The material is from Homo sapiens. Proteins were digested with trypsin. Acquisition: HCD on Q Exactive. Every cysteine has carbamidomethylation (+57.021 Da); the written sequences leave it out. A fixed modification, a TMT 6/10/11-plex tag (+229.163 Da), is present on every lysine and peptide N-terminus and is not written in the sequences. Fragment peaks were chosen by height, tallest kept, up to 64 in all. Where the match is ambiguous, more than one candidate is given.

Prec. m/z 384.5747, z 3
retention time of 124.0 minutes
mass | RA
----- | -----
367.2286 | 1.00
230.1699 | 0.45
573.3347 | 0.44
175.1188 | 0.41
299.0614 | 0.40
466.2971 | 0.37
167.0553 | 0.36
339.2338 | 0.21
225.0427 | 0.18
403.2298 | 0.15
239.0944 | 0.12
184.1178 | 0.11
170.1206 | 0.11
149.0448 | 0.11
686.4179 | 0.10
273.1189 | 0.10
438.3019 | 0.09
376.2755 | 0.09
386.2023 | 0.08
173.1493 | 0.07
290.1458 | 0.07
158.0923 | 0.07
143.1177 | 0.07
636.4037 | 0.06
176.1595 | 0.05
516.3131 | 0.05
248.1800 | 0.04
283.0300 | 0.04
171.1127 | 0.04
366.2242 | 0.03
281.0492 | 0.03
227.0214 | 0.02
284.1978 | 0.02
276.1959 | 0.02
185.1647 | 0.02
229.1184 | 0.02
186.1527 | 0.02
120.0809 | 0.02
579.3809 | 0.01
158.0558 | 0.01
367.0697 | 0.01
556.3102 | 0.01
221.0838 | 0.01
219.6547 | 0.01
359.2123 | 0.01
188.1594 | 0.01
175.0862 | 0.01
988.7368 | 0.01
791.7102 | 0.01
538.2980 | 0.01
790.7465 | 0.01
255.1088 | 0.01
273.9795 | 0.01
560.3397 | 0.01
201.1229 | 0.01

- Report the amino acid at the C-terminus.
  It is arginine (R).

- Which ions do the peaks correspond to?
  - internal LG-CO, 143.1177
- y1-NH3, 158.0923
- internal LG, 171.1127
- y1, 175.1188
- b1++, 184.1178
- internal LD-CO, 201.1229
- internal LD, 229.1184
- whole tag, 230.1699
- y2-NH3, 273.1189
- internal LGI, 284.1978
- y2, 290.1458
- a1, 339.2338
- b1, 367.2286
- y3-NH3, 386.2023
- y3, 403.2298
- a2, 438.3019
- b2, 466.2971
- y4, 516.3131
- y5-NH3, 556.3102
- y5, 573.3347
- b3, 579.3809
- b4, 636.4037
- y6, 686.4179

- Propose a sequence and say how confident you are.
  1) HVLGILDR	99%

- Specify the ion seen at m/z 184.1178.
  m/z 184.1178: b1++, the first residue (H), charge 2+.